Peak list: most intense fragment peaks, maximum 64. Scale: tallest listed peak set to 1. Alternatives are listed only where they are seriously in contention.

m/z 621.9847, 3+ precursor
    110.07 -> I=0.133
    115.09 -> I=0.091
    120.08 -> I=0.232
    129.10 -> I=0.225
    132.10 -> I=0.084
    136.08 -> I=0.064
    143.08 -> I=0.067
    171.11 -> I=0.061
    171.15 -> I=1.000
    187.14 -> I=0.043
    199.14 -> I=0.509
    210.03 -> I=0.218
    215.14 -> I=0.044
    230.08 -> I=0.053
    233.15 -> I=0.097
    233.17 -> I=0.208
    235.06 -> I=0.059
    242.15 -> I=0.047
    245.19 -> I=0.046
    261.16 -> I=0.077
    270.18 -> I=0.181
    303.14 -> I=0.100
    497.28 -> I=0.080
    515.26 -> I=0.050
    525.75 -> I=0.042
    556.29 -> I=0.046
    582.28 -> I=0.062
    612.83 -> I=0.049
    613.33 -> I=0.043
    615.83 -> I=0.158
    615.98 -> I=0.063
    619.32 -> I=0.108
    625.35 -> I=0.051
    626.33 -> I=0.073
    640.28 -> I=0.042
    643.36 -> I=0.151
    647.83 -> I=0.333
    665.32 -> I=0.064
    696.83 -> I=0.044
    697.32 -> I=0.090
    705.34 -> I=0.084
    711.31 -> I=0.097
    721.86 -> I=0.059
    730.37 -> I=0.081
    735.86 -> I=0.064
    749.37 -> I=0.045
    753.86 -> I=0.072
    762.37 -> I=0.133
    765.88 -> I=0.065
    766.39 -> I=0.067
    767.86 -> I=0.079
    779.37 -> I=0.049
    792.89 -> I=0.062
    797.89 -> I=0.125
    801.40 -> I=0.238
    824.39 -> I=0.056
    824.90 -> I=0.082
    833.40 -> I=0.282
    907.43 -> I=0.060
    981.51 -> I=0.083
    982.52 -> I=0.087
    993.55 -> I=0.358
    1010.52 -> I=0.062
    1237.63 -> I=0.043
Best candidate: VVAANDGPM[Oxidation]PQTREHLL (confidence 0.99)
PTMs: oxidation on M9
Theoretical neutral mass: 1862.9309 Da
Precursor mass error: +0.7 ppm
Share of listed intensity explained: 64%
Cleavages seen: 9 of 16
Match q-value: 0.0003
Protein: Elongation factor Tu, mitochondrial (TUFM, P49411)
Protein's organism: Homo sapiens
Order taken from the database: P8-M9, P10-H15
Explained peaks:
171.15,a2+
199.14,b2+
993.55,y8+
647.83,y11++
833.40,y15++
801.40,y15-CH4SO++
270.18,b3+
615.83,y11-CH4SO++
110.07,immonium H
762.37,y13++
797.89,y14++
619.32,y10++
115.09,int(AA-CO)
705.34,y12++
132.10,y1+
824.90,y15-NH3++
730.37,y13-CH4SO++
497.28,y8++
753.86,y13-NH3++
143.08,int(AA)
766.39,y14-CH4SO++ 13C
765.88,y14-CH4SO++
615.98,parent-H2O+++
171.11,int(VA)
824.39,y15-H2O++
230.08,int(ND)
515.26,int(QTRE)
242.15,int(VAA)
245.19,y2+
749.37,int(PQTREH)
696.83,y12-NH3++
1237.63,y10+

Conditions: The biological source of the sample is Homo sapiens. Recorded for this sample: material: prefrontal cortex, sarkosyl-insoluble filament extract; clinical group: FTLD-TDP type C; extract: sarkosyl-insoluble, chymotrypsin digest; fraction: 2. Protease used: chymotrypsin. MS instrument: Q Exactive Plus | fragmentation: HCD.